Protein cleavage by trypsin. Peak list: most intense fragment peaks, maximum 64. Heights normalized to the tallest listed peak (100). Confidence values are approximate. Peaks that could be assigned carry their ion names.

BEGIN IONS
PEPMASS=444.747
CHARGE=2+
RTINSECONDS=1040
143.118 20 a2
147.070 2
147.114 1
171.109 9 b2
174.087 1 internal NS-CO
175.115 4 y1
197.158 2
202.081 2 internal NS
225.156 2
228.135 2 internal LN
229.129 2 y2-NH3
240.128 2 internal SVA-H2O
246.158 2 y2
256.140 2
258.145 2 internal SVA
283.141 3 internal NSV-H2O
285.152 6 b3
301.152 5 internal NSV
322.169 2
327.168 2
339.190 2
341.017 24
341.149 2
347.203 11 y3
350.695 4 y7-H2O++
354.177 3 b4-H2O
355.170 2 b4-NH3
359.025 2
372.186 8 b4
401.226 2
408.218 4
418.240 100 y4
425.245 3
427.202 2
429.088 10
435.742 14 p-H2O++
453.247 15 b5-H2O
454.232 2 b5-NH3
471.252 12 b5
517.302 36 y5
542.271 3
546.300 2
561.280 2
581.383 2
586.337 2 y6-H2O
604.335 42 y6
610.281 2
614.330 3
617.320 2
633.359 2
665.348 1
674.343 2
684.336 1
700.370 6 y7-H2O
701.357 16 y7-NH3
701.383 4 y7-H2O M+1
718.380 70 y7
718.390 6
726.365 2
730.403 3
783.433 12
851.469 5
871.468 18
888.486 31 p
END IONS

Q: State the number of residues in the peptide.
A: It contains 9 residues.

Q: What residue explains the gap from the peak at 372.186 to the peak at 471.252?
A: The gap comes to 99.066. The residue that fits is valine (V), residue mass 99.068.

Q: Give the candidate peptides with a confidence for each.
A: GLNSVATAR
Confidence: secure
Close rivals: none

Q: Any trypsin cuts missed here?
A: None present.

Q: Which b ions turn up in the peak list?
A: b2, b3, b4 and b5.

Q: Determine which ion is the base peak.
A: The signal at m/z 418.240 corresponds to y4, namely the last 4 residues (ATAR), charge 1+.